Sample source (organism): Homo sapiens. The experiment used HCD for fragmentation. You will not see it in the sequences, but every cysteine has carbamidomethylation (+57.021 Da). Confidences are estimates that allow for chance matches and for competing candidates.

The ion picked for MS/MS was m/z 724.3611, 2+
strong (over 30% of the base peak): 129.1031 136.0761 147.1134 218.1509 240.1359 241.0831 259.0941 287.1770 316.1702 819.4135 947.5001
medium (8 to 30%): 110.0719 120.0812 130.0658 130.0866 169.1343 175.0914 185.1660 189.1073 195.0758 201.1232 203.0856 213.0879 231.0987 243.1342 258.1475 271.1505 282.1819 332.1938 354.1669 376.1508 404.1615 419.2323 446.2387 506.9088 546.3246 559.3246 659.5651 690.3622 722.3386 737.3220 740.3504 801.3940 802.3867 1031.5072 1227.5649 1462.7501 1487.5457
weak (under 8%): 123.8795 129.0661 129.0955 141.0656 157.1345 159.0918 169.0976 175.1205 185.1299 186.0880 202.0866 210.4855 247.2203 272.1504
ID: EELEKEMLNGQK
Estimated probability: 99%
Lower-ranked matches: n/a
Chemical formula: C60H102N16O23S | Calculated monoisotopic mass: 1446.7024 Da | Error: +3.6 ppm | Explained intensity: 46% | Bond coverage: 8 of 11 | From protein: Glycerol-3-phosphate dehydrogenase 1-like protein (GPD1L, Q8N335) | Protein positions: 287-298 | Taxon: Homo sapiens | Precursor neutral mass: 1446.708 Da | Order not shown by the fragments: L3-E4, G10-Q11
Peak assignments:
147.1134: y1
332.1938: y3
446.2387: y4
559.3246: y5
690.3622: y6
819.4135: y7
947.5001: y8
259.0941: b2
129.1031: y1-H2O
130.0866: y1-NH3
258.1475: y2-NH3
801.3940: y7-H2O
802.3867: y7-NH3
241.0831: b2-H2O
354.1669: b3-H2O
740.3504: b6-H2O
231.0987: a2